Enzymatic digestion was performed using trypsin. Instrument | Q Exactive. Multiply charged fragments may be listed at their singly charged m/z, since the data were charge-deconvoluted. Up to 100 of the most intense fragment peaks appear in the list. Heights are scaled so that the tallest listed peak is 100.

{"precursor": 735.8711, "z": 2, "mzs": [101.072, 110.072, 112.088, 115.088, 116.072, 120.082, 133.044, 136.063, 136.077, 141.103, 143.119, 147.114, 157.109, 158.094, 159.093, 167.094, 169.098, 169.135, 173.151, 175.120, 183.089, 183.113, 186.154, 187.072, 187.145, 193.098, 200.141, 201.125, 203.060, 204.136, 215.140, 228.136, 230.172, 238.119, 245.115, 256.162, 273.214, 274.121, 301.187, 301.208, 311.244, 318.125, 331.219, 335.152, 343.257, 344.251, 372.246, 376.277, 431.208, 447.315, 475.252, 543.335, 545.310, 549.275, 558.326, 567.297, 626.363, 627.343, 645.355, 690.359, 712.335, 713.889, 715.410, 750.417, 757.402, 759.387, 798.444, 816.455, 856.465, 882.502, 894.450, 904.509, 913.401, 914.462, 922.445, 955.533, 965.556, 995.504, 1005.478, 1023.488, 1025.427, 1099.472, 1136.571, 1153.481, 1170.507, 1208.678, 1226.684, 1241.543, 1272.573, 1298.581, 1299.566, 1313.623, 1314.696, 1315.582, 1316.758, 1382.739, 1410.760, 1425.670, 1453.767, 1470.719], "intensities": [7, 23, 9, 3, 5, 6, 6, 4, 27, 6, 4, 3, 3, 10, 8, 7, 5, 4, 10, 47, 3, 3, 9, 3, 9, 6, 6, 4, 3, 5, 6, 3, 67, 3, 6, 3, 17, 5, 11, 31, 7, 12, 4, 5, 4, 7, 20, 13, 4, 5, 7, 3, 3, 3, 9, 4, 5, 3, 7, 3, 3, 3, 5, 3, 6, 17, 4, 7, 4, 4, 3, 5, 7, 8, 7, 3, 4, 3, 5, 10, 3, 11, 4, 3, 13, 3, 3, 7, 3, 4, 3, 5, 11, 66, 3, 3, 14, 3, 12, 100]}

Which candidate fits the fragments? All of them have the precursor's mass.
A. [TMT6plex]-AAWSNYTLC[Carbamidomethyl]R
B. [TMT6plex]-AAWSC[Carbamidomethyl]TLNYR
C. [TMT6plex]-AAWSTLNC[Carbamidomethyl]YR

Selected: A, [TMT6plex]-AAWSNYTLC[Carbamidomethyl]R.

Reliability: very strong, 99%
Peaks accounted for: 230.172 (tag ion), 175.120 (y1), 301.208 (b1), 136.077 (imm Y), 372.246 (b2), 273.214 (a1), 759.387 (b5), 318.125 (y2-NH3), 158.094 (y1-NH3), 112.088 (imm R-NH3), 558.326 (b3), 159.093 (imm W), 922.445 (b6), 645.355 (b4), 344.251 (a2), 133.044 (imm C(cam)), 335.152 (y2), 1136.571 (b8), 431.208 (y3-NH3), 549.275 (y4), 627.343 (b4-H2O), 157.109 (y1-H2O), 712.335 (y5)